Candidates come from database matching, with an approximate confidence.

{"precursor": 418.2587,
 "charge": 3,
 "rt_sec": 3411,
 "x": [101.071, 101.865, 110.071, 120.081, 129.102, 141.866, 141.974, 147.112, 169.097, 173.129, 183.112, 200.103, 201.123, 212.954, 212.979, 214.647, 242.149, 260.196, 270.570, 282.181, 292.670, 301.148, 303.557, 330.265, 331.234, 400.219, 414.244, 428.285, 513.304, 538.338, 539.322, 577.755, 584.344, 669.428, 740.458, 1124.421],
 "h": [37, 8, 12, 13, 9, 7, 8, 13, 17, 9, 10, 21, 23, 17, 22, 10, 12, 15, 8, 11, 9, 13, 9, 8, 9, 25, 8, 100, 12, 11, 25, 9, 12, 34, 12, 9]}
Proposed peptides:
1. VTAQIALQPALK (0.99)
Mods: none; Precursor error: -0.6 ppm; Intensity explained: 73%; Bond coverage: 8 of 11; Protein: Superoxide dismutase [Mn], mitochondrial (SOD2, P41976); Residues: 78-89; Precursor neutral mass: 1251.754 Da; Stretches of unproven order: V1-T2, A3-Q4, L7-Q8
Matched peaks: 147.112 is y1 | 260.196 is y2 | 331.234 is y3 | 428.285 is y4 | 214.647 is y4^2+ | 669.428 is y6 | 740.458 is y7 | 201.123 is b2 | 400.219 is b4 | 513.304 is b5 | 584.344 is b6 | 129.102 is y1-H2O | 539.322 is y5-NH3 | 183.112 is b2-H2O | 173.129 is a2 | 169.097 is int(PA) | 200.103 is int(AQ) | 242.149 is int(QI) | 282.181 is int(PAL) | 301.148 is int(TAQ) | 101.071 is Q immonium

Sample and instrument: The sample was sourced from Bos taurus. Recorded for this sample: strain: German Holstein; material: kidney cortex and medulla; medium: total mixed ration, 15% crude protein. The peptides result from digestion with trypsin. Instrument of acquisition: Q Exactive HF.